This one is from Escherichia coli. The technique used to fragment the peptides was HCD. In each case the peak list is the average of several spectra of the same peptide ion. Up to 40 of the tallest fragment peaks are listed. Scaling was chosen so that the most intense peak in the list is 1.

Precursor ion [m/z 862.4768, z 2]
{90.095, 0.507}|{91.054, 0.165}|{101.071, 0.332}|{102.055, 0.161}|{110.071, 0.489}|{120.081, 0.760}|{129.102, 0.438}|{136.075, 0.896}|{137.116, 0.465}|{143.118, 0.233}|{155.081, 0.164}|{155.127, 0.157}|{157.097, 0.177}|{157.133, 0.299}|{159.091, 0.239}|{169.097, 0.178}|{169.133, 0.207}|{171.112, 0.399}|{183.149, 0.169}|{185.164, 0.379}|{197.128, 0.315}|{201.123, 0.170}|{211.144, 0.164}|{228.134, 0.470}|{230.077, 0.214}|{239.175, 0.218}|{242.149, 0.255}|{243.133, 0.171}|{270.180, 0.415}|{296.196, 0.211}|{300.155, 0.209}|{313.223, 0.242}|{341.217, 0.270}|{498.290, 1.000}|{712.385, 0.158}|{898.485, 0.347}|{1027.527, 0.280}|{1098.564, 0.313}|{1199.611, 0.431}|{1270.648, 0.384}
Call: LGVALATAESVVDAIER(+10) (confident, 99%)
Modifications: a heavy SILAC label on R17
Monoisotopic mass: 1722.9391 Da
Cleavages seen: 10 of 16
Protein match: Formate-dependent phosphoribosylglycinamide formyltransferase (purT, P33221)
Organism: Escherichia coli
Order not fixed by the main ion series: L1-G2, S10-V11, V12-D13, A14-R17
Peaks accounted for:
498.290 → y4
228.134 → internal GVA
1199.611 → y11
270.180 → b3
171.112 → b2
1270.648 → y12
898.485 → y8
1098.564 → y10
1027.527 → y9
341.217 → b4
313.223 → a4
143.118 → a2
300.155 → internal DAI
102.055 → imm(E)
712.385 → y6